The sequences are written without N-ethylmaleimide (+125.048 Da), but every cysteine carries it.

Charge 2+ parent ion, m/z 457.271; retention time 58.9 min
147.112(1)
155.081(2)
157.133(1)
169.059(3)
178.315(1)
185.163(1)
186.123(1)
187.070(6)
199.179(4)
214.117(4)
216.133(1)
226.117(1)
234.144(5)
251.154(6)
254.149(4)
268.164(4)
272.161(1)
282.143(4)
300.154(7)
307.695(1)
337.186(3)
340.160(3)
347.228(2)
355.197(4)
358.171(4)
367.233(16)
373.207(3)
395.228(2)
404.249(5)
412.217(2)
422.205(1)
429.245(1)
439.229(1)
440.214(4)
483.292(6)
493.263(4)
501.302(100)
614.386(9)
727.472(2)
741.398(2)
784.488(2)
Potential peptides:
* EGLIPGLSK: 99%
PTMs: none; Elemental formula: C41H72N10O13; Explained intensity: 74%; Cleavages seen: 8 of 8; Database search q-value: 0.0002
Explained peaks:
147.112 → y1
234.144 → y2
347.228 → y3
404.249 → y4
501.302 → y5
251.154 → y5 2+
614.386 → y6
307.695 → y6 2+
727.472 → y7
784.488 → y8
187.070 → b2
300.154 → b3
216.133 → y2-H2O
483.292 → y5-H2O
169.059 → b2-H2O
282.143 → b3-H2O
395.228 → b4-H2O
272.161 → a3
155.081 → int(PG)
268.164 → int(IPG)
355.197 → int(PGLS)

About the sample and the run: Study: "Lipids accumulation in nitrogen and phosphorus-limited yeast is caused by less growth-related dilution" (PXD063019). Organisms in this study: Yarrowia lipolytica and Rhodotorula toruloides. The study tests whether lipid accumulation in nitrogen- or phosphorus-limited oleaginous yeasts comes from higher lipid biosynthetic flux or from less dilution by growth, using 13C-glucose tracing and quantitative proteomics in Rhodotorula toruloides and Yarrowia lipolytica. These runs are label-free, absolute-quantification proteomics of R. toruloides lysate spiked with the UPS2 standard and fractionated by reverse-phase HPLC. Cleaved with trypsin. Frag. method: HCD.